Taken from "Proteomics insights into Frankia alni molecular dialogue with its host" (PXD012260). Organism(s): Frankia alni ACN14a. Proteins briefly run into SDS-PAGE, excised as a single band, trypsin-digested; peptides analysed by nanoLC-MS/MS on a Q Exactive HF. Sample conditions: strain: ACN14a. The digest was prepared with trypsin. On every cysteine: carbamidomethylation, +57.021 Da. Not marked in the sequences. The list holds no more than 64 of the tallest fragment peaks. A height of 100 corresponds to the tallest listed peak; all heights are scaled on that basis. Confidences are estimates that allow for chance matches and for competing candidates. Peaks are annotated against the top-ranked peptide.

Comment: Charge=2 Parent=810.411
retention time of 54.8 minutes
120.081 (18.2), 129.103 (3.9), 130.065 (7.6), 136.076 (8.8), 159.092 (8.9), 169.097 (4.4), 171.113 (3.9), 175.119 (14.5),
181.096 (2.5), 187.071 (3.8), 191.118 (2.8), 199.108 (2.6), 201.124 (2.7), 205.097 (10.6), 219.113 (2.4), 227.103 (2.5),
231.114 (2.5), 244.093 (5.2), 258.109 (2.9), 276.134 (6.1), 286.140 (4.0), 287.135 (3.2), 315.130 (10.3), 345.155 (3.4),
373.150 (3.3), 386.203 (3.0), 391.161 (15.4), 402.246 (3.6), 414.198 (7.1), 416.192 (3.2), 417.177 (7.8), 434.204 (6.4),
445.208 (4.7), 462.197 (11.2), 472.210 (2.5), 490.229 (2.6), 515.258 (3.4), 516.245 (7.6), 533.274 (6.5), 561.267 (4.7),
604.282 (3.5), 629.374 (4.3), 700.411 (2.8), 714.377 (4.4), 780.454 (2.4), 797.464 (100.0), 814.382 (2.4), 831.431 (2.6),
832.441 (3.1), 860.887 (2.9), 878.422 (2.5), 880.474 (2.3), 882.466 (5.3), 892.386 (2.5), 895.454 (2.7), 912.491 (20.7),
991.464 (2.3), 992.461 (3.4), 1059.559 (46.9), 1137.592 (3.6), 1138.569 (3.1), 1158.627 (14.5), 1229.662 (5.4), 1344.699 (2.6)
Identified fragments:
175.12	y1 +R
402.25	y4 +AGV
629.37	y7 +GAV
700.41	y8 +A
797.46	y9 +P
912.49	y10 +D
1059.56	y11 +F
1158.63	y12 +V
1229.66	y13 +A
1344.70	y14 +D
205.10	b2 +FG
276.13	b3 +A
391.16	b4 +D
462.20	b5 +A
561.27	b6 +V
373.15	b4-H2O
434.20	a5
533.27	a6
169.10	internal PA
171.11	internal AV
187.07	internal AD
244.09	internal GAD
258.11	internal ADA
286.14	internal DAV
315.13	internal GADA
120.08	imm. F
Sequence: FGADAVFDPAGAVAGVR
Reliability: 99%
PTMs: none; Intensity explained: 70%; Backbone bonds with an ion: 11 of 16; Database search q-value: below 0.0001; Protein: Alcohol dehydrogenase, zinc-dependent (FRAAL3758, Q0RJB1); Protein positions: 239-255; Protein's organism: Frankia alni; Neutral mass: 1618.807 Da